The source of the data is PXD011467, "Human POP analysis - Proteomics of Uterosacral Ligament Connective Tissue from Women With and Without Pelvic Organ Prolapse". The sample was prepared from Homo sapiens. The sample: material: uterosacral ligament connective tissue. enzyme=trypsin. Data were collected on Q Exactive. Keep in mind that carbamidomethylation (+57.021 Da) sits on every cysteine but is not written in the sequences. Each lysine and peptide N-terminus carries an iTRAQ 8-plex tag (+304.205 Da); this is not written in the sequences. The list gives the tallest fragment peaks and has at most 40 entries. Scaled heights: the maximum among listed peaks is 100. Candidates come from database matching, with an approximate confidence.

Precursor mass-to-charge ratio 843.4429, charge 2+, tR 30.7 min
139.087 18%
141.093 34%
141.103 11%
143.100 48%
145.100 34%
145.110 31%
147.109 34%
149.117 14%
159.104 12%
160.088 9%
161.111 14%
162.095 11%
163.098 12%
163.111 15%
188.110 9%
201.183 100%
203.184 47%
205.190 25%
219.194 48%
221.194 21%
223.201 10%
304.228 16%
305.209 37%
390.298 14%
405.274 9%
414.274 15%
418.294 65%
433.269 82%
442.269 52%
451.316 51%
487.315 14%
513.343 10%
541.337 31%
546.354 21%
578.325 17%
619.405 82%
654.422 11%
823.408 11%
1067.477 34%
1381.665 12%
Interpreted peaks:
- 451.316: y1 +K
- 619.405: y3 +PA
- 418.294: b1 +I
- 578.325: b2 +C
- 823.408: b4 +MN
- 1067.477: b6 +ED
- 390.298: a1
- 305.209: intact tag
Best hit: ICMNEDPAK
Posterior probability: 99%
Molecular formula: C57[13C]14H120N18[15N]2O22S2
Theoretical neutral mass: 1684.8738 Da
Matched intensity: 27%
Bonds covered: 5 of 8
Taxon: Homo sapiens
Observed mass: 1684.871 Da